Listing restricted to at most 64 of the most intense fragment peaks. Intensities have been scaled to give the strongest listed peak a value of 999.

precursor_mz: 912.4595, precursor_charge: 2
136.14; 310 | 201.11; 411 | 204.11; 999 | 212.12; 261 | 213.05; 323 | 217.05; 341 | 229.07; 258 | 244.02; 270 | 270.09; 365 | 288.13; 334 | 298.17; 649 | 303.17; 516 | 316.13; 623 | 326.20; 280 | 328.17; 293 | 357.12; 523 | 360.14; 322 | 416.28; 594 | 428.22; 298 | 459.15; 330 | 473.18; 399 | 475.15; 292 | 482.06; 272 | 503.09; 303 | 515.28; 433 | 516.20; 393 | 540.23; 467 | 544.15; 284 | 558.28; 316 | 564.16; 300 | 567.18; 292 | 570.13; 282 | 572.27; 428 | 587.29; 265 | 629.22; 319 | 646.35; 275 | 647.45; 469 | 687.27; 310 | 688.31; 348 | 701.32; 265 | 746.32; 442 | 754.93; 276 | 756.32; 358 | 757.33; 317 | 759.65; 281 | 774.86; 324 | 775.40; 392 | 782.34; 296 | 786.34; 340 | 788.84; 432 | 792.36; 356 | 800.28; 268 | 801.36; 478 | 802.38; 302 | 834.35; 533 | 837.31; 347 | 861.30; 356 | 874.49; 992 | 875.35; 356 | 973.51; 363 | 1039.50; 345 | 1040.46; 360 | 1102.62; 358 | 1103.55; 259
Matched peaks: 204.11 = y2+; 303.17 = y3+; 416.28 = y4+; 515.28 = y5+; 646.35 = y6+; 775.40 = y7+; 874.49 = y8+; 973.51 = y9+; 1102.62 = y10+; 754.93 = y14++; 201.11 = b2+; 316.13 = b3+; 298.17 = b3-H2O+; 288.13 = a3+; 875.35 = y8+ 13C; 1103.55 = y10+ 13C
Best match: VTDASTM[Oxidation]EVVEMVLVGK
ID confidence: 99%
Lower-ranked matches: -
Mods: oxidation on M7
Bonds covered: 11 of 16
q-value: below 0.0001
Organism: Trichodesmium erythraeum
Measured neutral mass: 1822.904 Da
Order taken from the database: V1-T2, A4-M7, G16-K17

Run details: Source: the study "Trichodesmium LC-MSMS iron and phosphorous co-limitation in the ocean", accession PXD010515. Organism(s): Trichodesmium erythraeum IMS101. Sample conditions: strain: IMS101. Proteolysis was carried out with trypsin. MS used: Orbitrap Fusion. The fragment scans are low resolution (about ±0.5 m/z).